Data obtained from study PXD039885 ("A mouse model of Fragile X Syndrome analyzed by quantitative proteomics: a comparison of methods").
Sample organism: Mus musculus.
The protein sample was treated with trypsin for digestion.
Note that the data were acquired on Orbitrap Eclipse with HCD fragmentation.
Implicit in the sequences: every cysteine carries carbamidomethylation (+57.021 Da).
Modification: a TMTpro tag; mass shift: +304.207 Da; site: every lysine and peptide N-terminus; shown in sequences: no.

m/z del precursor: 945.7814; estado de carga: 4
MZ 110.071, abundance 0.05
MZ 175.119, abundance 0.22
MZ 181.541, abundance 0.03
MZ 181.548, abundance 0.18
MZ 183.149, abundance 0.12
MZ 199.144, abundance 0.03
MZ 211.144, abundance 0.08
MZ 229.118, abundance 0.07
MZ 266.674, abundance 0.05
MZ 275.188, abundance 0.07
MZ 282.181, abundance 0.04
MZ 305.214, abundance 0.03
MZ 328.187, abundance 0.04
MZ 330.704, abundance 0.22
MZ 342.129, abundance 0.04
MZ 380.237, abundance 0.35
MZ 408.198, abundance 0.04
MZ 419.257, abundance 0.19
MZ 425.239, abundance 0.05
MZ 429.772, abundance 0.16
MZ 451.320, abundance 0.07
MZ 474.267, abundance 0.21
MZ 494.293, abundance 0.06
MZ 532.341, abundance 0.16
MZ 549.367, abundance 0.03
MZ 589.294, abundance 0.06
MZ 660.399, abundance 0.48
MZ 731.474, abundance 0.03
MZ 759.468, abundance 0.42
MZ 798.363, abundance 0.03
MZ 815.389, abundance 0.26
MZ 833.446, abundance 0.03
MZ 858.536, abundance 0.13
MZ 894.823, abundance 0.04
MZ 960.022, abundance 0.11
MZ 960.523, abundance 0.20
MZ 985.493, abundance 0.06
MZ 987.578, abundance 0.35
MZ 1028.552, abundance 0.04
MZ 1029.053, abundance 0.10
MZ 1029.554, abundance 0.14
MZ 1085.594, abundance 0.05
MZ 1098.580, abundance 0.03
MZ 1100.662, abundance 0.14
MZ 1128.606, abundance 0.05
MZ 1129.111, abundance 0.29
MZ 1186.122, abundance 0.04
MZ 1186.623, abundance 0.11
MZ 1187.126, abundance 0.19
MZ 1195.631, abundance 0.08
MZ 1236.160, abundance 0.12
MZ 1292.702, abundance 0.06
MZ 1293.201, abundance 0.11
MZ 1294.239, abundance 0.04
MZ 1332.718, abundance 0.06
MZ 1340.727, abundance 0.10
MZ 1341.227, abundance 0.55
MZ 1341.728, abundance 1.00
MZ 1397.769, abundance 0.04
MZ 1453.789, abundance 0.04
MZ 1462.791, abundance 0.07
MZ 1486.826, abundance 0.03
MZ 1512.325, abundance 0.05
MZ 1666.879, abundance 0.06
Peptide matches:
- NIQVVELPIVDSLHPRPPYLPLAVPEDLADR (99%)
Elemental formula: C167[13C]7H280N42[15N]2O49
Matched intensity: 44%
Backbone bonds with an ion: 19 of 30
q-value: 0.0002
Taxon: Mus musculus
Precursor neutral mass: 3779.096 Da
Order taken from the database: P8-V10, S12-L13, P15-R16, P17-L20, A23-V24, P25-E26, L28-D30
Assignments:
y(1) 175.119
y(4) 474.267
y(5) 589.294
y(7) 815.389
y(7)^2 408.198
y(9) 985.493
y(10) 1098.580
y(11) 1195.631
y(15)^2 833.446
y(17)^2 960.022
y(18)^2 1028.552
y(20)^2 1128.606
y(21)^2 1186.122
y(24)^2 1340.727
b(1) 419.257
b(2) 532.341
b(3) 660.399
b(4) 759.468
b(5) 858.536
b(6) 987.578
b(7) 1100.662
y(7)-17 798.363
a(4) 731.474
int. PLA 282.181
int. VVE 328.187
int. PED 342.129
int. PIVD 425.239
imm. H 110.071
tag ion 305.214
y(17)^2 isotope 960.523